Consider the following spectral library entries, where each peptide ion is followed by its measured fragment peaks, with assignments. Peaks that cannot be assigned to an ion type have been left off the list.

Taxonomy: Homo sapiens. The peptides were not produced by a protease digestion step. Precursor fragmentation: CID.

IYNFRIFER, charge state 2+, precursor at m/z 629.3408
249.159 18 a2
451.231 14 y3
533.288 17 b8-18(2+)
538.258 12 b4
694.365 12 b5
850.457 21 y6-17
954.519 13 b7
964.499 51 y7-17
1083.562 100 b8
Confidence in the match: confident, 99%

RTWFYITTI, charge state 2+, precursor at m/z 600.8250
203.102 5 TT internal
233.149 13 y2
316.186 6 y3-18
334.196 17 y3
429.268 2 y4-18
447.280 6 y4
475.747 5 b7-18(2+)
526.270 100 b8-18(2+)
535.275 12 b8(2+)
610.344 4 y5
754.365 16 b5
867.449 65 b6
950.484 4 b7-18
968.496 39 b7
1069.542 15 b8
Confidence in the match: confident, 99%

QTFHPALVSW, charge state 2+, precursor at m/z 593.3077
274.117 6 y2-18
292.128 86 y2
389.204 7 b7-18(2+)
391.196 18 y3
438.740 5 b8-18(2+)
482.255 13 b9-18(2+)
491.261 12 b9(2+)
496.229 17 b4-18
514.241 3 b4
664.319 5 b6-18
672.370 21 y6
777.403 8 b7-18
778.385 20 b7-17
795.414 21 b7
876.471 25 b8-18
877.457 47 b8-17
894.480 100 b8
956.493 3 y8
963.496 5 b9-18
964.489 14 b9-17
981.510 36 b9
Confidence in the match: confident, 99%